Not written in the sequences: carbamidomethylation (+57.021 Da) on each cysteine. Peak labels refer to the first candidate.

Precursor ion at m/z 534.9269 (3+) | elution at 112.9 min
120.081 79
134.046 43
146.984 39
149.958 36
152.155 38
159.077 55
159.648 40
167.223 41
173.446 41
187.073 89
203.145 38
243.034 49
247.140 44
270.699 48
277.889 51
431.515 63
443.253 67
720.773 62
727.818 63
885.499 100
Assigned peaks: 134.046 [y1] | 187.073 [b2] | 159.077 [a2] | 120.081 [F immonium]
Proposed peptides:
#1 DAAFQNVLTHVCLD [60%]
Measured neutral mass: 1601.759 Da

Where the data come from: Organism(s): Mus musculus. Sample details: strain: RENCA; tumor type: renal cancer; extract: membrane-enriched fraction. Digestion was done with trypsin. Instrument used: Q Exactive. Fragmentation used: HCD.